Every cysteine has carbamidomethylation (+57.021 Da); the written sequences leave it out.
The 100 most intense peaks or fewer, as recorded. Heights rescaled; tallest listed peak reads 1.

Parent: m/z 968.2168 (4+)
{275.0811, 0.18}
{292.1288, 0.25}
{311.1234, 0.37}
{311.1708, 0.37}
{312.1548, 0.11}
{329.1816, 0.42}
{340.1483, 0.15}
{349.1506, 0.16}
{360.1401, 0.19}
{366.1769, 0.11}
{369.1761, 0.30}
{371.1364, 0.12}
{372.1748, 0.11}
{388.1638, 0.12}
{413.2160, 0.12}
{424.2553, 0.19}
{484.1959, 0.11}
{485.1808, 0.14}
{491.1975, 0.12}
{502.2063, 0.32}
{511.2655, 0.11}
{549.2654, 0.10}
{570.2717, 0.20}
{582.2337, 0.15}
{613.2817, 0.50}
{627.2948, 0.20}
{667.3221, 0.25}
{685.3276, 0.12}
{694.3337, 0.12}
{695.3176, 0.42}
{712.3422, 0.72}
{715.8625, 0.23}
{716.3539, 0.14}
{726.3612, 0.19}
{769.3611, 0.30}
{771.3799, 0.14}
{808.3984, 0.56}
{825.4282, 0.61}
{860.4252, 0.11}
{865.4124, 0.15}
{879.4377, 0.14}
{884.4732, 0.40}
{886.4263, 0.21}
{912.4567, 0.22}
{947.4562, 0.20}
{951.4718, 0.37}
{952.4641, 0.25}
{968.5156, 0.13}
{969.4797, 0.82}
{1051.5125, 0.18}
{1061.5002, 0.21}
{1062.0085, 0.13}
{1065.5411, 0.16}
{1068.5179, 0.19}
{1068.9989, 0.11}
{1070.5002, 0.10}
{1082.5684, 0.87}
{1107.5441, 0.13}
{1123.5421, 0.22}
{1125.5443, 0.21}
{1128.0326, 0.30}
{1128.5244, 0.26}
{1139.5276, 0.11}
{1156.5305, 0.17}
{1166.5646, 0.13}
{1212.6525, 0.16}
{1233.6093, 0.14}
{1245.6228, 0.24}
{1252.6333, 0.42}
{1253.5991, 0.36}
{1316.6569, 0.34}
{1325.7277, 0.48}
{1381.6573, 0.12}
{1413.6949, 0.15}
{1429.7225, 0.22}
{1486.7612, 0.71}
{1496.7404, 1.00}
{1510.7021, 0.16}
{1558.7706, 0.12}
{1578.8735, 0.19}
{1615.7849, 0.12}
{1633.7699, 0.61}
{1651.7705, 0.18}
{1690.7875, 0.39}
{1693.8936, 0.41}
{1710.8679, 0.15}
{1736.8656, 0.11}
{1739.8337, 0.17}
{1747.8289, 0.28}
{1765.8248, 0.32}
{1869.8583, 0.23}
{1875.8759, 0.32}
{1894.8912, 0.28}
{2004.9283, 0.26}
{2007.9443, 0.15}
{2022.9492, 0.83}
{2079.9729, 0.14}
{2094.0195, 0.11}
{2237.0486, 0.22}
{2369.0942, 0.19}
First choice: no peptide assigned

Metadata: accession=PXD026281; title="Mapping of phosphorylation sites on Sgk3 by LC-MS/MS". Sample organism: Homo sapiens. Experimental condition: strain: HEK 293T cells (expression host); material: purified recombinant Sgk3 protein; extract: GluC digest. Digest: Glu-C. For these measurements the instrument was Q Exactive. Multiply charged fragments may be listed at their singly charged m/z, since the data were charge-deconvoluted.